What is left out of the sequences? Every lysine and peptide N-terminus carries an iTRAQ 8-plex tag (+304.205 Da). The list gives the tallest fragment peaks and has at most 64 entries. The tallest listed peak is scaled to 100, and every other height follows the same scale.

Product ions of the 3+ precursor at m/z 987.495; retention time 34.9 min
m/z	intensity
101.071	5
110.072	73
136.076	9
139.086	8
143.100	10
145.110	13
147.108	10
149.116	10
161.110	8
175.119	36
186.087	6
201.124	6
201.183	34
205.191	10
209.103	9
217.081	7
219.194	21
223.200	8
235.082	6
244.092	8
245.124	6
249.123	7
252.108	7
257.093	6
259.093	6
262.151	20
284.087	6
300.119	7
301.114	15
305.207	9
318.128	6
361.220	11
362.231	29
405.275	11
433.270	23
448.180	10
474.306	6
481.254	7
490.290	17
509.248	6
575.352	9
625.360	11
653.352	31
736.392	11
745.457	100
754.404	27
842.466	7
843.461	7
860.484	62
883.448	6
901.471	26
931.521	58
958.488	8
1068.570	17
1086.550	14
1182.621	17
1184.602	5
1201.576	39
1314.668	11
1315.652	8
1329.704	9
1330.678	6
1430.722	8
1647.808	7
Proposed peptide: GAGYTFGQDISETFNHAN[+0.9840]GLTLVSR
Confidence in the match: 0.99
PTMs: deamidation on N18 | Chemical formula: C123[13C]7H198N35[15N]O43 | Theoretical neutral mass: 2959.4619 Da | Matched intensity: 79% | Bond coverage: 22 of 24
Peak assignments: 101.071: immonium Q, 110.072: immonium H, 136.076: immonium Y, 175.119: y1, 186.087: GQ internal, 201.124: IS internal, 209.103: HA internal, 217.081: SE internal, 244.092: QD internal, 245.124: y2-NH3, 249.123: TF internal, 252.108: NH internal, 262.151: y2, 300.119: SET-H2O internal, 301.114: GQD internal, 318.128: SET internal, 361.220: y3, 362.231: b1, 405.275: a2, 433.270: b2, 448.180: FGQD internal, 474.306: y4, 490.290: b3, 575.352: y5, 625.360: a4, 653.352: b4, 736.392: b5-H2O, 745.457: y7, 754.404: b5, 842.466: y8-H2O, 843.461: y8-NH3, 860.484: y8, 901.471: b6, 931.521: y9, 958.488: b7, 1068.570: y10, 1086.550: b8, 1182.621: y11, 1201.576: b9, 1314.668: b10, 1329.704: y12, 1430.722: y13

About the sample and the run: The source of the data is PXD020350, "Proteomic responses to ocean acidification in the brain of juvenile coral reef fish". Species: Acanthochromis polyacanthus. Experimental condition: material: whole brain; time: juvenile, 5 weeks old; extract: protein, tryptic peptides, SCX fractionated; mixed channels: control and elevated CO2 (short-term, long-term, inter-generational) for sensitive and tolerant parental phenotypes. Digestion of the proteins employed trypsin. Analysis was carried out on Q Exactive HF.